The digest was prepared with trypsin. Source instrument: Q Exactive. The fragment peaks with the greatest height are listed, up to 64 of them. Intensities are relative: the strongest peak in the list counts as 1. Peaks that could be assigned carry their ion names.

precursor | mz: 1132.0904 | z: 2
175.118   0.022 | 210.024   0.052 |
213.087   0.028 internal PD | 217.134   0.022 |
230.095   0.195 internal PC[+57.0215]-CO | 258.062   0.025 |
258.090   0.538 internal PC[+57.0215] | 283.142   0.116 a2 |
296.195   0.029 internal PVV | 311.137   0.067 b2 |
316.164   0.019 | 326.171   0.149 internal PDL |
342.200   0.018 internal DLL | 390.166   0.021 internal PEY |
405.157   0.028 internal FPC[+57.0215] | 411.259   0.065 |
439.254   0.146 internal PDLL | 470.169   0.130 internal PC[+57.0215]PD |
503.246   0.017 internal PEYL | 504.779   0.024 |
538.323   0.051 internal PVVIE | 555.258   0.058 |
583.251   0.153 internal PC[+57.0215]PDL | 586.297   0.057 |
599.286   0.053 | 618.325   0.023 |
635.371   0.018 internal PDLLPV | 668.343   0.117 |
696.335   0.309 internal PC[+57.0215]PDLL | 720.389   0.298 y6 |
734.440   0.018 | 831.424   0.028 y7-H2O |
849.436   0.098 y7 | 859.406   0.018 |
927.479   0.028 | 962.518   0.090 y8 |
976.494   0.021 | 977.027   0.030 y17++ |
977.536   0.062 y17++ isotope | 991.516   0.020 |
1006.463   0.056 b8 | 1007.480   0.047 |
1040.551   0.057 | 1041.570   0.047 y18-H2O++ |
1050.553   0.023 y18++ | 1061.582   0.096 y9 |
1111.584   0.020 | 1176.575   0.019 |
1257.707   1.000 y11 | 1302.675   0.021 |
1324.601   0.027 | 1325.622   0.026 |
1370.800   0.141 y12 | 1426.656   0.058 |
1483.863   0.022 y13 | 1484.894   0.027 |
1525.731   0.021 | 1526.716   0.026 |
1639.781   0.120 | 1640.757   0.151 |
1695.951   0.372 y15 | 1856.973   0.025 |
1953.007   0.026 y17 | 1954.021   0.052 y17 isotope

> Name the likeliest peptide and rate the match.
1) YFPC[+57.0215]PDLLPVVIEPEYLAK (99%)

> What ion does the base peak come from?
m/z: 1257.707 | Ion: y11 | Description: the last 11 residues (PVVIEPEYLAK), charge 1+

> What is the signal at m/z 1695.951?
m/z 1695.951 is y15: the last 15 residues (PDLLPVVIEPEYLAK), charge 1+.

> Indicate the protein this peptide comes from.
Aspartyl/glutamyl-tRNA(Asn/Gln) amidotransferase subunit B (gatB, Q9HVT7), residues 272 to 290.

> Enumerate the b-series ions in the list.
b2 and b8.